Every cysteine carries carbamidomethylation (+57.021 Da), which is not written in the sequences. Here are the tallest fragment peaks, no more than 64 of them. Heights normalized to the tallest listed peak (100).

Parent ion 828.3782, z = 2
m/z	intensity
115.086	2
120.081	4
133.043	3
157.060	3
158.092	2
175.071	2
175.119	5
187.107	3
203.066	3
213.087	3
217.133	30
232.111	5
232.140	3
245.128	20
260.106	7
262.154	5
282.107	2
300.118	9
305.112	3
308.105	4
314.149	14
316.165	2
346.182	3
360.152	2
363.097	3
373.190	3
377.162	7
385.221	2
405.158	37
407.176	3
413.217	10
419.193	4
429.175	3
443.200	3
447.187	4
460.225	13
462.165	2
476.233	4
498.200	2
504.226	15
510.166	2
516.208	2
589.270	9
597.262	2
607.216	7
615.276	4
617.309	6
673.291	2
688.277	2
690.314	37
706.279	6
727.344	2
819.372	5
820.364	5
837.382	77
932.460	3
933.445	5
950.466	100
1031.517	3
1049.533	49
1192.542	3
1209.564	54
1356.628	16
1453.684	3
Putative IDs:
  SDPFCVLFTENNGR 99%
Elemental formula: C71H106N20O24S
Explained intensity: 88%
Backbone bonds with an ion: 12 of 13
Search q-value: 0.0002
Precursor neutral mass: 1654.742 Da
Residues whose order the peaks leave open: S1-D2
Labelled peaks: [(120.081, "Imm-F"), (133.043, "Imm-C(cam)"), (158.092, "y1-17"), (175.071, "a2"), (175.119, "y1"), (203.066, "b2"), (213.087, "internal-DP"), (217.133, "internal-PF-28"), (232.111, "internal-CV-28"), (232.140, "y2"), (245.128, "internal-PF"), (260.106, "internal-CV"), (282.107, "b3-18"), (300.118, "b3"), (308.105, "internal-FC"), (346.182, "y3"), (360.152, "internal-DPF"), (373.190, "internal-CVL"), (405.158, "internal-PFC"), (407.176, "internal-FCV"), (419.193, "y7(2+)"), (429.175, "b4-18"), (443.200, "y4-17"), (447.187, "b4"), (460.225, "y4"), (504.226, "internal-PFCV"), (589.270, "y5"), (607.216, "b5"), (617.309, "internal-PFCVL"), (673.291, "y6-17"), (688.277, "b6-18"), (690.314, "y6"), (706.279, "b6"), (727.344, "y12(2+)"), (819.372, "b7"), (837.382, "y7"), (932.460, "y8-18"), (933.445, "y8-17"), (950.466, "y8"), (1031.517, "y9-18"), (1049.533, "y9"), (1192.542, "y10-17"), (1209.564, "y10"), (1356.628, "y11"), (1453.684, "y12")]

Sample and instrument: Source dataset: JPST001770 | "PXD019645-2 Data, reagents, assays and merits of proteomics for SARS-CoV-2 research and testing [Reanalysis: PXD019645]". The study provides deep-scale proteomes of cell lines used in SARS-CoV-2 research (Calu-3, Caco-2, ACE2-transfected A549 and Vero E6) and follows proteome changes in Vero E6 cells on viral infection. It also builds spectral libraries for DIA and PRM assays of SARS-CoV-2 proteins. Digestion of the proteins employed trypsin. For these measurements the instrument was Orbitrap Fusion Lumos.